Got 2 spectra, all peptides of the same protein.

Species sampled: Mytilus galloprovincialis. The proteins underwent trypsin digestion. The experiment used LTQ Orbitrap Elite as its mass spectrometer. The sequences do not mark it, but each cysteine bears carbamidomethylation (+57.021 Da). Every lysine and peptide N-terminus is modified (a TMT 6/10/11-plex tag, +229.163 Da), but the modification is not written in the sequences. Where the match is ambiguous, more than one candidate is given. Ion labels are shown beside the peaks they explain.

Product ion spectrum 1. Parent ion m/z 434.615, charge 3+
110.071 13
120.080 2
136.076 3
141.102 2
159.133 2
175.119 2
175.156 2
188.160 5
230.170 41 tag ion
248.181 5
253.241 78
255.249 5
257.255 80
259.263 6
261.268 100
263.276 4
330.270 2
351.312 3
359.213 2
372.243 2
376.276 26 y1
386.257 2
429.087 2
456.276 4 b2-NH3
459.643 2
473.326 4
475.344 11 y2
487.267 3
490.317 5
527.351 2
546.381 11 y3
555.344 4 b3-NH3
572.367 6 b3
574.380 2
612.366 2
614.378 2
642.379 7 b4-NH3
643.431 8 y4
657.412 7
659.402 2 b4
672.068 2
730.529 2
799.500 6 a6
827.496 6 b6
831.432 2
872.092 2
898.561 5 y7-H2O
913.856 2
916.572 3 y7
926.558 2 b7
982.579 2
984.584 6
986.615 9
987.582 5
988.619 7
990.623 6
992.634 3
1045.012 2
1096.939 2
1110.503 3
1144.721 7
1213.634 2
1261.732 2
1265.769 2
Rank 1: RSVSPAVK
Est. probability: 0.99

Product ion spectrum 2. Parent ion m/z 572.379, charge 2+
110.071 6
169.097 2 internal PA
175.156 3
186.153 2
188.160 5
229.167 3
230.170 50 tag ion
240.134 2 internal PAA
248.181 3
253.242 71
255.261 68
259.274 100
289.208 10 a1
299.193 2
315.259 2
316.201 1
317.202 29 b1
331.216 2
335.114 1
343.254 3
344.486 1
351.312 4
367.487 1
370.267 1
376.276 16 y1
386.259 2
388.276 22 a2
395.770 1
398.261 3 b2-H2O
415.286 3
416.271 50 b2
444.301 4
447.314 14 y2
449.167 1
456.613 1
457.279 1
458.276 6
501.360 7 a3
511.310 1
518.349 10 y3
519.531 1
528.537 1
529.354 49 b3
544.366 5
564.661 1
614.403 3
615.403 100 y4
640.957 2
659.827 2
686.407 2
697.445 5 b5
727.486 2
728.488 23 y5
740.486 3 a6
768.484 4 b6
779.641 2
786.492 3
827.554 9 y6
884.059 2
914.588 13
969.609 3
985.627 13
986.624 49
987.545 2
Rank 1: SVLPAAK
Est. probability: 0.99

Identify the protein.
Antigen KI-67 (MGAL_10B066930, A0A8B6CXX8).